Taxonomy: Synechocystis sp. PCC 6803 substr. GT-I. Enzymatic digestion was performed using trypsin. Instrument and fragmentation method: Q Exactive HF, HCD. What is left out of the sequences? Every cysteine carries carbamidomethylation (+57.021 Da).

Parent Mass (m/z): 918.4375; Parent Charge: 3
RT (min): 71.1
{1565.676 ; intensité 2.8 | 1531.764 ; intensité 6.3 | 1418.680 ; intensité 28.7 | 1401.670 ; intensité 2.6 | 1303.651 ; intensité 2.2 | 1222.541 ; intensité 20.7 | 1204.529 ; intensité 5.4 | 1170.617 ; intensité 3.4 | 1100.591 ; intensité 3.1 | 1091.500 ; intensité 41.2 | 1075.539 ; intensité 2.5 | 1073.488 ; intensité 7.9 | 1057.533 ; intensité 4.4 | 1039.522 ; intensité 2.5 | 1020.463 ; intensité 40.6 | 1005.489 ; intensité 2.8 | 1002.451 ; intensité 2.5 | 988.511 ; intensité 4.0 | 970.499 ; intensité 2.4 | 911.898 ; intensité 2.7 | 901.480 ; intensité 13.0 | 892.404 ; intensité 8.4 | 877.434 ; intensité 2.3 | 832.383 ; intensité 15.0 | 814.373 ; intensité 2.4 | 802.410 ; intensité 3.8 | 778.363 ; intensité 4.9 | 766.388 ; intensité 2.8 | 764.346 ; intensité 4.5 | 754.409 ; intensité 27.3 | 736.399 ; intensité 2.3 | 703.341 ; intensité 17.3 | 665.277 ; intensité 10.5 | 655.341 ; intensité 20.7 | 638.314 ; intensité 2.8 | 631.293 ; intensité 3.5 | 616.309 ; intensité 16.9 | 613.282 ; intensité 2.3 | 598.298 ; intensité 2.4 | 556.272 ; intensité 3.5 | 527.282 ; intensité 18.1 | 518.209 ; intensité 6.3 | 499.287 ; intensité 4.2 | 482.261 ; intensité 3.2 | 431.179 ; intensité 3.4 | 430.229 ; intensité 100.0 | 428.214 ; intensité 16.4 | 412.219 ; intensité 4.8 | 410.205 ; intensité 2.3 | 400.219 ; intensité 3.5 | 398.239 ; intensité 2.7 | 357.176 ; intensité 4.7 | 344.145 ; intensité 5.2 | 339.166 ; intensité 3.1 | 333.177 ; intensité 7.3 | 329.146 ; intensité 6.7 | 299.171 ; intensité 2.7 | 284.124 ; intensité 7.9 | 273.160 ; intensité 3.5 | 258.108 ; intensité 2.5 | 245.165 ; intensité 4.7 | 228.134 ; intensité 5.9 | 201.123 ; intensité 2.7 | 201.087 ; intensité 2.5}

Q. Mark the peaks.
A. 333.177 (y3 +GEK), 430.229 (y4 +P), 616.309 (y5 +W), 703.341 (y6 +S), 832.383 (y7 +E), 1020.463 (y9 +TS), 1091.500 (y10 +A), 1222.541 (y11 +M), 1565.676 (y14 +DDL), 228.134 (b3 +VGA), 357.176 (b4 +E), 428.214 (b5 +A), 527.282 (b6 +V), 655.341 (b7 +Q), 754.409 (b8 +V), 901.480 (b9 +F), 988.511 (b10 +S), 1075.539 (b11 +S), 1303.651 (b13 +LD), 1418.680 (b14 +D), 1531.764 (b15 +L), 412.219 (y4-H2O), 598.298 (y5-H2O), 814.373 (y7-H2O), 1002.451 (y9-H2O), 1073.488 (y10-H2O), 1204.529 (y11-H2O), 339.166 (b4-H2O), 410.205 (b5-H2O), 638.314 (b7-NH3), 736.399 (b8-H2O), 970.499 (b10-H2O), 1057.533 (b11-H2O), 1170.617 (b12-H2O), 400.219 (a5), 499.287 (a6), 201.087 (internal-AE), 201.123 (internal-SL), 258.108 (internal-GAE), 284.124 (internal-PGE), 299.171 (internal-AVQ), 329.146 (internal-GAEA), 344.145 (internal-LDD), 398.239 (internal-AVQV), 431.179 (internal-SLDD)

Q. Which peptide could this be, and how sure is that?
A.
  VGAEAVQVFSSLDDLMATSESWPGEK (0.99)